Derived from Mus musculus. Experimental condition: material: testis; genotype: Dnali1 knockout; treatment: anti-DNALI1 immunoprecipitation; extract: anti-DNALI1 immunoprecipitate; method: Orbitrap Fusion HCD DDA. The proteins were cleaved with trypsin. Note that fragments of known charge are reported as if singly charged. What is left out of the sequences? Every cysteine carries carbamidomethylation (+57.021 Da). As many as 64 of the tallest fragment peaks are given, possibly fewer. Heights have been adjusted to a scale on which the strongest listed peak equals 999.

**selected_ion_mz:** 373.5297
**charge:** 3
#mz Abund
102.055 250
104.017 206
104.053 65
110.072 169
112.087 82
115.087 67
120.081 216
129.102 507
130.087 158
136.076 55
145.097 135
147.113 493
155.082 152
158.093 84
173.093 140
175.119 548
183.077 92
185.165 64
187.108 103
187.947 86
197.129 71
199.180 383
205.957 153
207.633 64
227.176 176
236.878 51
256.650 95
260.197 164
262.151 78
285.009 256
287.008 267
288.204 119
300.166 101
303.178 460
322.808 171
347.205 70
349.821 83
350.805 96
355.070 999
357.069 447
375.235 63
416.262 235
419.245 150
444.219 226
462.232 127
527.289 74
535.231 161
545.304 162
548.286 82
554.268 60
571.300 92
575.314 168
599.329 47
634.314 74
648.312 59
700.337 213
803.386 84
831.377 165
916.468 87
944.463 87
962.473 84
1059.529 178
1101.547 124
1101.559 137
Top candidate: RREEEMIR (99%)
Modifications: none | Formula: C44H79N17O15S | Share of listed intensity explained: 21% | Cleavages seen: 5 of 7 | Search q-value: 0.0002 | Source protein: Paraspeckle component 1 (Pspc1, Q8R326) | Location: 357-364 | Precursor neutral mass: 1117.567 Da | Order taken from the database: R2-E4
Marked peaks: imm E 102.055, imm M 104.053, imm R-NH3 112.087, y1-NH3 158.093, y1 175.119, y2 288.204, y3 419.245, y4 548.286, b4-NH3 554.268, b4 571.300, b5 700.337, a6 803.386, b6 831.377, a7 916.468, b7 944.463, y7 962.473